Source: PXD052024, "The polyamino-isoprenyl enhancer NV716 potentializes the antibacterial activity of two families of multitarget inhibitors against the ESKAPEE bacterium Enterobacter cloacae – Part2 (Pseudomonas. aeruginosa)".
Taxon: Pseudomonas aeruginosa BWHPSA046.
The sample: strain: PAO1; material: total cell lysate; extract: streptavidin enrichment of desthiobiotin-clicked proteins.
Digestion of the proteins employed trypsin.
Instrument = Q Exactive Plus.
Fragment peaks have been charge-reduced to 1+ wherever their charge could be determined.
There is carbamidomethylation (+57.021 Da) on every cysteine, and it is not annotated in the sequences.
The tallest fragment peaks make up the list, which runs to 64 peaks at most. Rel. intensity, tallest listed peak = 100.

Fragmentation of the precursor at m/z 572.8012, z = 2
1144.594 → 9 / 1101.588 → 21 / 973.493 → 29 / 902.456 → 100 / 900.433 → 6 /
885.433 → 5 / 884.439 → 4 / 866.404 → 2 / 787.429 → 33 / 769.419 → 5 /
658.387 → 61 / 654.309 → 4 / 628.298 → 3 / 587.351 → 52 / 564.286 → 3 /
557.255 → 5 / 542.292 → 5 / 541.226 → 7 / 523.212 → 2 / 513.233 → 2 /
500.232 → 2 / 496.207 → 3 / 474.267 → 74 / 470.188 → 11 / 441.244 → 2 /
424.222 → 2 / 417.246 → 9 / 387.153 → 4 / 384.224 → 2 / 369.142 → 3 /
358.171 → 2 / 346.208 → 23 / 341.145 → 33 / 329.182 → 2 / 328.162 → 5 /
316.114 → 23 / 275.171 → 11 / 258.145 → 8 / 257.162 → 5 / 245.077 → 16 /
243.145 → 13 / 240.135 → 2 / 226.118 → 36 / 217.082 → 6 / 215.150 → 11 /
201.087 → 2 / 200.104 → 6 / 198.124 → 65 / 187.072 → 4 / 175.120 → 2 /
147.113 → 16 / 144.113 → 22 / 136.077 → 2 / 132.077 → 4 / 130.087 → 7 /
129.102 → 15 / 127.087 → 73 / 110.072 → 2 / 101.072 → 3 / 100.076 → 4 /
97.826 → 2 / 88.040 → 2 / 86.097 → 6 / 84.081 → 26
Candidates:
* K[Carbamyl]ADEALGAAQK [0.90]
Modified residues: carbamylation on K1 | Precursor error: -0.5 ppm | Cleavages seen: 10 of 10 | Precursor neutral mass: 1143.588 Da | Residues the ladder does not order: none
Interpreted peaks: [(84.08, "imm. K-NH3"), (86.10, "imm. L/I"), (88.04, "imm. D"), (101.07, "imm. Q"), (129.10, "y1-H2O"), (130.09, "y1-NH3"), (144.11, "a1"), (147.11, "y1"), (187.07, "int AD"), (200.10, "int AQ"), (201.09, "int EA"), (215.15, "a2"), (217.08, "int DE-CO"), (226.12, "b2-NH3"), (243.15, "b2"), (245.08, "int DE"), (257.16, "y2-H2O"), (258.15, "y2-NH3"), (275.17, "y2"), (316.11, "int ADE"), (328.16, "int GAAQ"), (329.18, "y3-NH3"), (341.15, "b3-NH3"), (346.21, "y3"), (358.17, "b3"), (387.15, "int ADEA"), (417.25, "y4"), (470.19, "b4-NH3"), (474.27, "y5"), (541.23, "b5-NH3"), (564.29, "precursor-NH3^2+"), (587.35, "y6"), (654.31, "b6-NH3"), (658.39, "y7"), (769.42, "y8-H2O"), (787.43, "y8"), (884.44, "y9-H2O"), (885.43, "y9-NH3"), (902.46, "y9"), (973.49, "y10"), (1144.59, "precursor")]